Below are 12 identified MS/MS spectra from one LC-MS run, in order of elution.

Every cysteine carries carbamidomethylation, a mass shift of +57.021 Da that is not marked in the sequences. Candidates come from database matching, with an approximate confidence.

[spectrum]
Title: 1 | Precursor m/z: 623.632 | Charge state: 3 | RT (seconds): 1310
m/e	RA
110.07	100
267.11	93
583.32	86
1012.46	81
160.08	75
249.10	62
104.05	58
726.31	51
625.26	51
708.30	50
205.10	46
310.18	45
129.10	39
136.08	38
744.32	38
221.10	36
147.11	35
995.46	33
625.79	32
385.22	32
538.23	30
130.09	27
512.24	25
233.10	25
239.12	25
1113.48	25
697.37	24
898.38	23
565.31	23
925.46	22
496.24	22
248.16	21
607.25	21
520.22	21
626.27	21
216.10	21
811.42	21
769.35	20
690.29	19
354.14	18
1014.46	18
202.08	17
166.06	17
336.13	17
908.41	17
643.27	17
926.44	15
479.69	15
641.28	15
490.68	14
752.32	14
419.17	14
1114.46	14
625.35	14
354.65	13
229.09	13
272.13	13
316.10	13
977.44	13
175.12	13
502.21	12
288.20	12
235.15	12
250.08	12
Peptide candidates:
1. EHSTTSTISNNNPTHTK: confident
Modifications: none | Calculated mass: 1867.8660 Da | Share of listed intensity explained: 47% | Cleavages seen: 10 of 16 | Protein: Flavin adenine dinucleotide transporter (FLC1, A0A1D8PJ45) | Protein positions: 789-805 | Observed mass: 1867.874 Da | Order taken from the database: E1-H2, T4-S6, I8-S9, P13-T14
Assigned peaks: imm(H) 110.07 | y1-H2O 129.10 | y1-NH3 130.09 | y1 147.11 | internal-SN 202.08 | internal-NN 229.09 | a2 239.12 | y2 248.16 | b2-H2O 249.10 | b2 267.11 | b3-H2O 336.13 | b3 354.14 | y3 385.22 | b5-H2O 538.23 | y5-H2O 565.31 | y5 583.32 | b6-H2O 625.26 | b6 643.27 | y6 697.37 | b7-H2O 726.31 | b7 744.32 | y8 925.46 | y9-NH3 995.46

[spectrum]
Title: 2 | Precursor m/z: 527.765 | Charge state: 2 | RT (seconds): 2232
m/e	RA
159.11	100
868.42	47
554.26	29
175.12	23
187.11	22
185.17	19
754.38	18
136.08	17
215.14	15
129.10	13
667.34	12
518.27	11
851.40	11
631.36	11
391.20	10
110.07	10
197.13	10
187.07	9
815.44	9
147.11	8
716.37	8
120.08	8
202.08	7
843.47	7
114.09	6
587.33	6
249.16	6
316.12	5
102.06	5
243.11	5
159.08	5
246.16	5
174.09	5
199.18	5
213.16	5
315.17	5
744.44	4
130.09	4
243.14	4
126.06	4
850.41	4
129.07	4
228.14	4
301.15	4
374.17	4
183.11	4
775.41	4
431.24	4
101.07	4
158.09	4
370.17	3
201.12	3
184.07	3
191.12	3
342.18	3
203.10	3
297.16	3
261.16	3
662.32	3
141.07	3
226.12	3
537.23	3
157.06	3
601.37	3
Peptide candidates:
1. SVNSLYSER: confident
Modifications: none | Calculated mass: 1053.5091 Da | Share of listed intensity explained: 58% | Cleavages seen: 6 of 8 | Protein: Pleiotropic ABC efflux transporter of multiple drugs CDR1 (CDR1, Q5ANA3) | Protein positions: 1455-1463 | Observed mass: 1053.515 Da | Order taken from the database: S1-V2, S7-E8
Assigned peaks: imm(E) 102.06 | imm(Y) 136.08 | y1-NH3 158.09 | a2 159.11 | internal-NS-CO 174.09 | y1 175.12 | internal-SL-H2O 183.11 | internal-NS-H2O 184.07 | b2 187.11 | internal-SL 201.12 | internal-NS 202.08 | internal-NSL-H2O 297.16 | b3 301.15 | internal-NSL 315.17 | b4-H2O 370.17 | y3-NH3 374.17 | y3 391.20 | y4-NH3 537.23 | y4 554.26 | y5 667.34 | y6 754.38 | y7-H2O 850.41 | y7-NH3 851.40 | y7 868.42

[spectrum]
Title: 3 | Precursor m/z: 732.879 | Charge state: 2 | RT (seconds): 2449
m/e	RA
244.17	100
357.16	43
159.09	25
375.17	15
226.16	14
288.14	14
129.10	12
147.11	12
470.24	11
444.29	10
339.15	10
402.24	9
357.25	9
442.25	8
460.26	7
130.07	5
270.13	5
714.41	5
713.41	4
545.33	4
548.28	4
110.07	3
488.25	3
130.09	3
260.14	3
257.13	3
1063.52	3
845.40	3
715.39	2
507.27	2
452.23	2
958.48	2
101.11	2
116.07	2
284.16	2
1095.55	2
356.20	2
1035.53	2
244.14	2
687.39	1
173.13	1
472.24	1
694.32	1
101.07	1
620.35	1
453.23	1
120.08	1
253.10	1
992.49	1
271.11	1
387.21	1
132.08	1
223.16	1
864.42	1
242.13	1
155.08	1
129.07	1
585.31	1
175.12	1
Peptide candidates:
1. GAAGIHIEDQAPGTK: probable
Modifications: none | Calculated mass: 1463.7369 Da | Share of listed intensity explained: 17% | Cleavages seen: 9 of 14 | Protein: Isocitrate lyase (ICL1, Q9P8Q7) | Protein positions: 194-208 | Observed mass: 1463.743 Da | Order taken from the database: G1-A2, A3-G4, E8-D9, P12-T14
Assigned peaks: a2 101.07 | imm(K) 101.11 | imm(H) 110.07 | b2 129.07 | y1-H2O 129.10 | y1-NH3 130.09 | y1 147.11 | b4 257.13 | y4 402.24 | b6 507.27 | y10++ 548.28 | b7 620.35 | y8 845.40 | b9 864.42 | y9 958.48 | b10 992.49 | a11 1035.53 | b11 1063.52 | y10 1095.55

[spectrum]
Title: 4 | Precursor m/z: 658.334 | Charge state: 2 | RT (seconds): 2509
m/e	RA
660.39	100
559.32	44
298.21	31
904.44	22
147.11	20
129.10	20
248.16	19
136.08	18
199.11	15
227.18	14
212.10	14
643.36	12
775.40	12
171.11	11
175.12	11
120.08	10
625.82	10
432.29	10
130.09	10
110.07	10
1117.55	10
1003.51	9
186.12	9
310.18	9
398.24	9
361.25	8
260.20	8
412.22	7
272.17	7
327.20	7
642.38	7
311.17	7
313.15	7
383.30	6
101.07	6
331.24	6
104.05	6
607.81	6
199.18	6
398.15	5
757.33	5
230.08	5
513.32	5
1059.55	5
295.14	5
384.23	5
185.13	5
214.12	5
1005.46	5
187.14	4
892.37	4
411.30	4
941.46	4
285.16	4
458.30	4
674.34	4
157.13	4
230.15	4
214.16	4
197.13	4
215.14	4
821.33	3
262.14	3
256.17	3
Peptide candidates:
1. TPNVETDPTSVR: confident
Modifications: none | Calculated mass: 1314.6416 Da | Share of listed intensity explained: 28% | Cleavages seen: 8 of 11 | Protein: Ecm29p (ECM29, A0A1D8PKU7) | Protein positions: 126-137 | Observed mass: 1314.653 Da | Order taken from the database: P8-V11
Assigned peaks: a2 171.11 | y1 175.12 | b2 199.11 | a3 285.16 | b3-H2O 295.14 | internal-PNV 311.17 | b3 313.15 | a4 384.23 | b4 412.22 | y5 559.32 | y11++ 607.81 | y6 674.34 | b7 757.33 | y7 775.40 | y8 904.44 | y9 1003.51 | y10 1117.55

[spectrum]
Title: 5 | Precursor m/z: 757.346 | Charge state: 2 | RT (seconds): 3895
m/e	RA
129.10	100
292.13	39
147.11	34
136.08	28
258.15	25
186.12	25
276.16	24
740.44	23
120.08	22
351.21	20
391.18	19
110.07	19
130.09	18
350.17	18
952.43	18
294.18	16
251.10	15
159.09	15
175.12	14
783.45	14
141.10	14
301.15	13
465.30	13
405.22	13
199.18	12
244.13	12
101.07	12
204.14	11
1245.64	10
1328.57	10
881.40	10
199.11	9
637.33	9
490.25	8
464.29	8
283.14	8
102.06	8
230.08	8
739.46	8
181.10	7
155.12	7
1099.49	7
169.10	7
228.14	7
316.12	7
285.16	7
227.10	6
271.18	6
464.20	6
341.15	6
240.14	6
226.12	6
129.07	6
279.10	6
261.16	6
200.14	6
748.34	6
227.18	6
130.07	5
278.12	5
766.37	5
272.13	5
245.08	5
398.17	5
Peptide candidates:
1. GKDNFADEFVDEK: confident
Modifications: none | Calculated mass: 1512.6733 Da | Share of listed intensity explained: 45% | Cleavages seen: 11 of 12 | Observed mass: 1512.677 Da | Order taken from the database: G1-K2
Assigned peaks: imm(E) 102.06 | imm(F) 120.08 | y1-H2O 129.10 | y1-NH3 130.09 | y1 147.11 | b2-NH3 169.10 | b2 186.12 | y2-H2O 258.15 | y2 276.16 | b3-H2O 283.14 | b3 301.15 | internal-ADE 316.12 | y3 391.18 | b4-NH3 398.17 | y4 490.25 | y5 637.33 | p-H2O++ 748.34 | y6 766.37 | y7 881.40 | y8 952.43 | y9 1099.49 | y11 1328.57

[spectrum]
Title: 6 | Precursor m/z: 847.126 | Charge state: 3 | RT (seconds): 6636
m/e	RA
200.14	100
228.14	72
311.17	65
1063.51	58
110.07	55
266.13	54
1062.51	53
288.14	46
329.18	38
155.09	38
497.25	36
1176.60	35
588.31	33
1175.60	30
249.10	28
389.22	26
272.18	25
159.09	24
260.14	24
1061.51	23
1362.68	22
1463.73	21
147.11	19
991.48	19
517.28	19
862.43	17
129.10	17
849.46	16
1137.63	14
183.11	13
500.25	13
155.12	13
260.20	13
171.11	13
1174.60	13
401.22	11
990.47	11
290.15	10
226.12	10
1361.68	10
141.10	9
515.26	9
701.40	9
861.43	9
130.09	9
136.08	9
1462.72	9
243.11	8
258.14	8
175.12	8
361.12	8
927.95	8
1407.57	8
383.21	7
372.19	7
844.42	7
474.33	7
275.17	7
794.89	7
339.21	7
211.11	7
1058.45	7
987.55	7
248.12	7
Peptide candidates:
1. HQPQIVGLNHQLEDEDVITILK: probable
Modifications: none | Calculated mass: 2538.3442 Da | Share of listed intensity explained: 18% | Cleavages seen: 5 of 21 | Protein: GTP-binding protein (DRG1, Q5A779) | Protein positions: 346-367 | Observed mass: 2538.356 Da | Order taken from the database: H1-Q2, P3-N9, H10-I18, T19-I20
Assigned peaks: imm(H) 110.07 | y1-H2O 129.10 | y1-NH3 130.09 | y1 147.11 | b2-H2O 248.12 | b2-NH3 249.10 | y2 260.20 | b2 266.13 | y4 474.33 | b15-NH3++ 861.43 | b9 987.55 | y20++ 1137.63

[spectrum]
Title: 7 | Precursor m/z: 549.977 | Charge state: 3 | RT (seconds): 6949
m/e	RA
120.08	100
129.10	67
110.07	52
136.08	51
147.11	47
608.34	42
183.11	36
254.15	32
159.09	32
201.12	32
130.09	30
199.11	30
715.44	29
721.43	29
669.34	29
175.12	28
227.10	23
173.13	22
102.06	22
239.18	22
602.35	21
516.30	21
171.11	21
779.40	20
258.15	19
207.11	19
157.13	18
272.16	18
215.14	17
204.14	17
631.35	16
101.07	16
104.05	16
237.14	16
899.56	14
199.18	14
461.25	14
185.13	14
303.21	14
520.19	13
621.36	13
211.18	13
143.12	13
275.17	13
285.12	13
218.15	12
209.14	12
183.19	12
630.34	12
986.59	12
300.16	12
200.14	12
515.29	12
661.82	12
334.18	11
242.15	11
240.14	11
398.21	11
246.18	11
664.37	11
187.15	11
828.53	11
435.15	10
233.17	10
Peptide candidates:
1. NSTLVGQNIIGYLQK: probable
Modifications: none | Calculated mass: 1646.8992 Da | Share of listed intensity explained: 25% | Cleavages seen: 5 of 14 | Protein: Coatomer subunit alpha (CAALFM_C301720CA, A0A1D8PJB0) | Protein positions: 628-642 | Observed mass: 1646.909 Da | Order taken from the database: N1-V5, G6-I9, G11-L13
Assigned peaks: imm(Q) 101.07 | y1-H2O 129.10 | y1-NH3 130.09 | imm(Y) 136.08 | y1 147.11 | y2-NH3 258.15 | y2 275.17 | b3-H2O 285.12 | b4-H2O 398.21 | b5 515.29 | y5 608.34 | y6 721.43
Probably co-isolated: LSALLADIVGK/2 at m/z 550.34, with b2 201.12 | y2 204.14 | b3 272.16 | y3 303.21 | y6 602.35 | y7 715.44 | y8 828.53 | y9 899.56 | y10 986.59

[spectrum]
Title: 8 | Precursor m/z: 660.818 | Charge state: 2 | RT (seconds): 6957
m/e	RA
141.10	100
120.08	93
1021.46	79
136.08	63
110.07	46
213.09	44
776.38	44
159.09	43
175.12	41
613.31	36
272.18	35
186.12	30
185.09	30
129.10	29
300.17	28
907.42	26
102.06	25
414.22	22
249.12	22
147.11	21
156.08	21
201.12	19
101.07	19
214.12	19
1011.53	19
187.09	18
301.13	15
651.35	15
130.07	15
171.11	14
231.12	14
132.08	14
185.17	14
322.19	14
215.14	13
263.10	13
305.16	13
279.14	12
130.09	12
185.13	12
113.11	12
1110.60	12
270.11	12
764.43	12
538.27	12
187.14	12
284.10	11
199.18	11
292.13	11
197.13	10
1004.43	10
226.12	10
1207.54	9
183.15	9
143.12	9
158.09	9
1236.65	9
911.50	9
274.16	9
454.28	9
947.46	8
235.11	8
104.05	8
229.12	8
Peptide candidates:
1. IWNMYGAYFR: confident
Modifications: none | Calculated mass: 1319.6121 Da | Share of listed intensity explained: 43% | Cleavages seen: 7 of 9 | Protein: Nuclear control of ATPase protein 2 (CAALFM_C303510CA, A0A1D8PJP3) | Protein positions: 692-701 | Observed mass: 1319.621 Da | Order taken from the database: G6-Y8
Assigned peaks: imm(M) 104.05 | imm(F) 120.08 | imm(Y) 136.08 | y1-NH3 158.09 | imm(W) 159.09 | y1 175.12 | internal-AY 235.11 | a2 272.18 | internal-YGA 292.13 | b2 300.17 | internal-WN 301.13 | y2-NH3 305.16 | y2 322.19 | b3 414.22 | y5 613.31 | y6 776.38 | y7 907.42 | y8-NH3 1004.43 | y8 1021.46 | y9 1207.54

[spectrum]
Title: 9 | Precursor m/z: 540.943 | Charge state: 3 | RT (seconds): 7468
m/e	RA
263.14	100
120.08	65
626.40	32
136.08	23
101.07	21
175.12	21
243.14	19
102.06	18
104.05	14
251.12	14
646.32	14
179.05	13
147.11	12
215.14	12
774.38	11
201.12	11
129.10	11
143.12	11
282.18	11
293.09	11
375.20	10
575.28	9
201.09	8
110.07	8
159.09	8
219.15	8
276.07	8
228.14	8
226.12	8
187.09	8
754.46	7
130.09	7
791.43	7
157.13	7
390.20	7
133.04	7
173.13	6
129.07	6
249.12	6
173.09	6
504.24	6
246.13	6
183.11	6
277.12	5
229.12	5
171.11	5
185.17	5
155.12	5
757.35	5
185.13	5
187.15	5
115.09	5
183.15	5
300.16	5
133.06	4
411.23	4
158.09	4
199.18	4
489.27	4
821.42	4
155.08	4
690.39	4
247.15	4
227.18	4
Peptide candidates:
1. IEFVQMVQAAEAER: confident
Modifications: none | Calculated mass: 1619.7977 Da | Share of listed intensity explained: 34% | Cleavages seen: 9 of 13 | Observed mass: 1619.807 Da | Order taken from the database: I1-E2, Q5-V7, A12-E13
Assigned peaks: imm(Q) 101.07 | imm(E) 102.06 | imm(M) 104.05 | imm(F) 120.08 | y1-NH3 158.09 | y1 175.12 | a2 215.14 | b2 243.14 | y3 375.20 | b3 390.20 | b4 489.27 | y4 504.24 | y5 575.28 | y6 646.32 | y7-NH3 757.35 | y7 774.38

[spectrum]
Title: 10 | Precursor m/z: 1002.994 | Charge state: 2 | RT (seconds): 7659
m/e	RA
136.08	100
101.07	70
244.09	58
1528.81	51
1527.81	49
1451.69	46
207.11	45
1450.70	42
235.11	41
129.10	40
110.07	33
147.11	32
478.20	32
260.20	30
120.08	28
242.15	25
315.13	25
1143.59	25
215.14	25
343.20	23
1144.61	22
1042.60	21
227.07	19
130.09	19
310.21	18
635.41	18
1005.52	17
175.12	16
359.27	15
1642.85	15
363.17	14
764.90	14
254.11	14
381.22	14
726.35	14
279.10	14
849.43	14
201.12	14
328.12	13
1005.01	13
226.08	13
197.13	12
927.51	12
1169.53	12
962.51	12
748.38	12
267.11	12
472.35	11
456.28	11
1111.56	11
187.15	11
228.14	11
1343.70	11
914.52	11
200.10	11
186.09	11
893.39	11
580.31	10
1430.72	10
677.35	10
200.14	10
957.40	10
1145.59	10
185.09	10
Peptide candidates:
1. YAQDPSSLSEYEYLVLK: probable
Modifications: none | Calculated mass: 2003.9728 Da | Share of listed intensity explained: 48% | Cleavages seen: 12 of 16 | Protein: RNA methyltransferase (CAALFM_C403780CA, A0A1D8PLX3) | Protein positions: 111-127 | Observed mass: 2003.973 Da | Order taken from the database: Y1-A2, S7-L8, S9-E10, Y11-E12
Assigned peaks: imm(Q) 101.07 | y1-H2O 129.10 | y1-NH3 130.09 | imm(Y) 136.08 | y1 147.11 | a2 207.11 | b2 235.11 | y2 260.20 | internal-AQD 315.13 | y3 359.27 | b3 363.17 | y4 472.35 | b4 478.20 | y5 635.41 | y7 927.51 | y9 1143.59 | y11 1343.70 | y12 1430.72 | y13 1527.81 | y13 isotope 1528.81 | y14 1642.85

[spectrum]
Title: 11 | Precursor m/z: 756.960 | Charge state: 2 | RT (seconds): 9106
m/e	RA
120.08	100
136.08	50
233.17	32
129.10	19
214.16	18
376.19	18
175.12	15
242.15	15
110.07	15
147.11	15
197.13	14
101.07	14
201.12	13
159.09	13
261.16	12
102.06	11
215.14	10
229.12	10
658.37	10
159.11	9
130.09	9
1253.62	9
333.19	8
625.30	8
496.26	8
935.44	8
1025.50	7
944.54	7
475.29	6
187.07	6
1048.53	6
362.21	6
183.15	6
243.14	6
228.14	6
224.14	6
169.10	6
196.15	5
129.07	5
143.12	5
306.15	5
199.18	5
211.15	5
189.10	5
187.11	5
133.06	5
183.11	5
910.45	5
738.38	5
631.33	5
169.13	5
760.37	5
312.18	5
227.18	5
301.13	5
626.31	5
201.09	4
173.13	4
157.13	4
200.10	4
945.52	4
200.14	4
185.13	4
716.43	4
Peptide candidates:
1. QIITLDLAGIISGAK: probable
Modifications: none | Calculated mass: 1511.8923 Da | Share of listed intensity explained: 21% | Cleavages seen: 6 of 14 | Protein: Heat shock protein 78, mitochondrial (HSP78, Q96UX5) | Protein positions: 163-177 | Observed mass: 1511.905 Da | Order taken from the database: Q1-I2, I3-L5, D6-L7, A8-I10, S12-A14
Assigned peaks: a1 101.07 | y1-H2O 129.10 | y1-NH3 130.09 | y1 147.11 | y2-H2O 200.14 | y2-NH3 201.12 | a2 214.16 | b2-H2O 224.14 | b2 242.15 | y4 362.21 | y5 475.29 | y8 716.43 | y10 944.54
Probably co-isolated: FLDLDTAIEYWK/2 at m/z 757.38, with b2 261.16 | y2 333.19 | b3 376.19 | y3 496.26 | y4 625.30 | y5 738.38 | y8 1025.50

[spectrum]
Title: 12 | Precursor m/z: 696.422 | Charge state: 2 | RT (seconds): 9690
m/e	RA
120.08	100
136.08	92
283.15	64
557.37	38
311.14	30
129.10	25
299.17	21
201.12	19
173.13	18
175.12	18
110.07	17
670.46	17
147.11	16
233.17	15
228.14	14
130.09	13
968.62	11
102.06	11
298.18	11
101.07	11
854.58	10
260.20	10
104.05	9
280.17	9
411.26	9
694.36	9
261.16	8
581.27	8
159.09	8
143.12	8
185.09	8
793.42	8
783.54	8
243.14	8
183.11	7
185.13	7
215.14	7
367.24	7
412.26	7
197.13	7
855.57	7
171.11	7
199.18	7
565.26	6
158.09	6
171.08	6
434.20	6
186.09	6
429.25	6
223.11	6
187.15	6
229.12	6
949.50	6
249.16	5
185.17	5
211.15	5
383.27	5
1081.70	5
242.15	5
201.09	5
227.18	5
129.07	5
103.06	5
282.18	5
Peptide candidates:
1. YFINAILPSLLK: confident
Modifications: none | Calculated mass: 1390.8224 Da | Share of listed intensity explained: 73% | Cleavages seen: 8 of 11 | Protein: U3 small nucleolar RNA-associated protein 25 (UTP25, Q59MU1) | Protein positions: 555-566 | Observed mass: 1390.829 Da | Order taken from the database: Y1-F2, P8-L10
Assigned peaks: imm(F) 120.08 | y1-H2O 129.10 | y1-NH3 130.09 | imm(Y) 136.08 | y1 147.11 | internal-NA-CO 158.09 | internal-SL-CO 173.13 | internal-SL-H2O 183.11 | internal-PS 185.09 | internal-AI 185.13 | internal-NA 186.09 | internal-IL-CO 199.18 | internal-SL 201.12 | internal-LP 211.15 | internal-IL 227.18 | internal-IN 228.14 | internal-FI-CO 233.17 | y2 260.20 | internal-FI 261.16 | internal-LPS-H2O 280.17 | a2 283.15 | internal-LPS 298.18 | internal-INA 299.17 | b2 311.14 | y7-H2O++ 383.27 | internal-ILPS 411.26 | internal-INAI 412.26 | y5 557.37 | y6 670.46 | y7 783.54 | y8 854.58 | y9 968.62 | y10 1081.70

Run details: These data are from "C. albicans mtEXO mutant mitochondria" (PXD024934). Sample from Candida albicans. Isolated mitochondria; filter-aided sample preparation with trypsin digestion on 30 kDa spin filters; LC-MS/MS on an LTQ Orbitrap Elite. Experimental condition: material: isolated mitochondria; extract: FASP trypsin digest. Digested with trypsin. Fragmentation by HCD; spectra measured on LTQ Orbitrap Elite.